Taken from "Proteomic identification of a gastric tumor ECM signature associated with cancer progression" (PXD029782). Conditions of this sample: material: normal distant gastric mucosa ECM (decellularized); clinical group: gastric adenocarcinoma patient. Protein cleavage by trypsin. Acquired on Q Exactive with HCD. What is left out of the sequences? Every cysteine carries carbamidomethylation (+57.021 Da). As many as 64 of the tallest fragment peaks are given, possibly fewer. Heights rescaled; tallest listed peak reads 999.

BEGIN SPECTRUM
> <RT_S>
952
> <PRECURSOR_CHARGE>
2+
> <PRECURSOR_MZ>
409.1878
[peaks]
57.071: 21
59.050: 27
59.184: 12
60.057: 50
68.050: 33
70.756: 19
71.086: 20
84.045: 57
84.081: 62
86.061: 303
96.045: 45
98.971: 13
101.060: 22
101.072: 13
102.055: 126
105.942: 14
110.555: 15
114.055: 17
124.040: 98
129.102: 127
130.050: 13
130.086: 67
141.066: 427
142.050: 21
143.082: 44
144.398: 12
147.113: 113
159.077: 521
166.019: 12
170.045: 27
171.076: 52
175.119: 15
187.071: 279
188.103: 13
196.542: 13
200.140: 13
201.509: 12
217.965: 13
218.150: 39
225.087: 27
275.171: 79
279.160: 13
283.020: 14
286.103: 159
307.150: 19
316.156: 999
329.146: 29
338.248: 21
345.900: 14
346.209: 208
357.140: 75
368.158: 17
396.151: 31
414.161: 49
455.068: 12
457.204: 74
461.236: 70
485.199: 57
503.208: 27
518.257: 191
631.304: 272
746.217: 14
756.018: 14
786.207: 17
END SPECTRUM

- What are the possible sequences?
  1) GEP[Oxidation]GDAGAK: high

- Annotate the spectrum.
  {"y1": 147.11, "y2": 218.15, "y3": 275.17, "y4": 346.21, "y5": 461.24, "y6": 518.26, "y7": 631.30, "y7++": 316.16, "b2": 187.07, "b4": 357.14, "y1-H2O": 129.10, "y1-NH3": 130.09, "y2-H2O": 200.14, "y7-H2O++": 307.15, "a2": 159.08, "a4": 329.15, "P[Oxidation]G-CO internal": 143.08, "P[Oxidation]G internal": 171.08, "P[Oxidation]GD internal": 286.10, "P[Oxidation]GDAG internal": 414.16, "P[Oxidation]GDAGA internal": 485.20, "immonium E-H2O": 84.05, "immonium K-NH3": 84.08, "immonium E": 102.06}

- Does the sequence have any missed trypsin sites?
  No, none.

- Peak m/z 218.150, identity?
  m/z: 218.150 | Ion: y2 | Description: the last 2 residues (AK), charge 1+